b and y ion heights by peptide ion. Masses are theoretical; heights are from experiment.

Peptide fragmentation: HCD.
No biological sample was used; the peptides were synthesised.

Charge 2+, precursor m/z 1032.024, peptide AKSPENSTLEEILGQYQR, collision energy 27
175.1190 189 y1
200.1394 314 b2
287.1714 228 b3
303.1775 120 y2
384.2242 24 b4
466.2408 276 y3
513.2667 100 b5
594.2994 96 y4
627.3097 66 b6
651.3209 807 y5
714.3417 65 b7
764.4050 566 y6
815.3893 54 b8
877.4890 266 y7
880.9387 89 b16(2+)
888.9418 999 y15(2+)
928.4734 94 b9
932.4578 680 y16(2+)
996.5052 123 y17(2+)
1006.5316 383 y8
1057.5160 100 b10
1135.5742 397 y9
1186.5586 103 b11
1248.6583 240 y10
1299.6427 137 b12
1349.7059 221 y11
1412.7268 139 b13
1436.7380 222 y12
1550.7809 143 y13
1597.8068 63 b15
1679.8235 54 y14
1776.8762 268 y15
1863.9083 99 y16

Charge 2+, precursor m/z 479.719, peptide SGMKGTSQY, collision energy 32
145.0608 152 b2
182.0812 999 y1
276.1013 29 b3
281.6363 37 b6(2+)
310.1397 36 y2
404.1962 90 b4
436.2025 44 y8(2+)
461.2177 85 b5
562.2654 298 b6
649.2974 319 b7
683.3359 68 y6
777.3560 183 b8
814.3763 43 y7

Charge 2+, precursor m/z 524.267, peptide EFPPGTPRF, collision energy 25
166.0863 30 y1
277.1183 44 b2
337.6847 32 y6(2+)
374.1711 7 b3
386.2110 999 y7(2+)
419.2401 14 y3
459.7452 5 y8(2+)
520.2878 5 y4
577.3093 21 y5
674.3621 151 y6
771.4148 112 y7
882.4468 7 b8